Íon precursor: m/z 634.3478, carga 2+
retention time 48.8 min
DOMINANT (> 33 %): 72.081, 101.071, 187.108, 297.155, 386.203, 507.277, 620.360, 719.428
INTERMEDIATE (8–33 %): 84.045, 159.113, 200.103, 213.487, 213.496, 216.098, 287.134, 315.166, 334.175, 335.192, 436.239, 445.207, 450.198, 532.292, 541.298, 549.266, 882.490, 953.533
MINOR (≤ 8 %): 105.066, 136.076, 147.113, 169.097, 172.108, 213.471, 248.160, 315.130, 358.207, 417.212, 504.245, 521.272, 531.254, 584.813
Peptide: VSQAYVIATSTK (99%)
PTMs: none; Molecular formula: C56H94N14O19; Calculated monoisotopic mass: 1266.6820 Da; Intensity explained: 91%; Cleavages seen: 11 of 11; Taxon: Cryptococcus neoformans
Annotation: y_1 = 147.113 | y_2 = 248.160 | y_3 = 335.192 | y_4 = 436.239 | y_5 = 507.277 | y_6 = 620.360 | y_7 = 719.428 | y_8 = 882.490 | y_9 = 953.533 | y_10^2 = 541.298 | y_11^2 = 584.813 | b_2 = 187.108 | b_3 = 315.166 | b_4 = 386.203 | b_5 = 549.266 | y_10-H2O^2 = 532.292 | b_2-H2O = 169.097 | b_3-H2O = 297.155 | b_5-H2O = 531.254 | a_2 = 159.113 | a_4 = 358.207 | a_5 = 521.272 | internal QA-CO = 172.108 | internal QA = 200.103 | internal SQ = 216.098 | internal SQA = 287.134 | internal AYV = 334.175 | internal SQAY = 450.198 | imm(V) = 72.081 | imm(Q-NH3) = 84.045 | imm(Q) = 101.071 | imm(Y) = 136.076

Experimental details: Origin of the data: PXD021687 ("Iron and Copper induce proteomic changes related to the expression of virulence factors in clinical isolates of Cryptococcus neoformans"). Sample species: Cryptococcus neoformans VNI. Sample details: strain: clinical isolate 2807 (VNI); material: cytoplasmic protein extract of yeast cells; medium: minimal medium. The peptides result from digestion with trypsin. These spectra were measured on Q Exactive HF.